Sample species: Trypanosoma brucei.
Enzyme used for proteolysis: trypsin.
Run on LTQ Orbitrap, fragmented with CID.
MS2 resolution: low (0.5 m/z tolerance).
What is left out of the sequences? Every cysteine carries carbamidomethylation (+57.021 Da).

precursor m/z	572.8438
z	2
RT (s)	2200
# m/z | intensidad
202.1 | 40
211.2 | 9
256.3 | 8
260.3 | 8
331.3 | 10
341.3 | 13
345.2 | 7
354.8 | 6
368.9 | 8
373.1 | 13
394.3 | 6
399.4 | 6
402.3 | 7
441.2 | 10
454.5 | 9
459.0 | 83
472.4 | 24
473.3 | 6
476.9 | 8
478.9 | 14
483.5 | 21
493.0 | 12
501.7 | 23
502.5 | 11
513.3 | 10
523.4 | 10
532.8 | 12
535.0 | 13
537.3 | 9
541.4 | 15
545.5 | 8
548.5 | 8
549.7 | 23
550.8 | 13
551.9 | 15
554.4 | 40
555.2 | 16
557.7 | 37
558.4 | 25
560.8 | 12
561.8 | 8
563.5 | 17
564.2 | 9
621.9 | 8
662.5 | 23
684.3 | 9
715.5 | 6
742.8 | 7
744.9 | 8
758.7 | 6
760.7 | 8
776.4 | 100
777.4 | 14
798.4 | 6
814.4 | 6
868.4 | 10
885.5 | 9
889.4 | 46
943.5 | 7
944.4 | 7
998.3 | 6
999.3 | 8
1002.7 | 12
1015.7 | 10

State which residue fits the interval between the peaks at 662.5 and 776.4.
The interval measures 113.9 and matches asparagine (N), residue mass 114.0.

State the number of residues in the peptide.
11 residues.

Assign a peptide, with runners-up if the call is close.
1) AALINSMLALK (very high, 99%)

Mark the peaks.
b3 (256.3), y2 (260.3), y3 (331.3), a4 (341.3), b5 (483.5), y10^2 (537.3), y5-17 (558.4), precursor-18^2 (564.2), y6 (662.5), b7-17 (684.3), y7 (776.4), y7 13C (777.4), b8 (814.4), b9 (885.5), y8 (889.4), y9 (1002.7)

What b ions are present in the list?
b3, b5, b8 and b9.

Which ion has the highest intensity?
m/z 776.4 is y7: the last 7 residues (NSMLALK), charge 1+.

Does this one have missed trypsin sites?
There are none.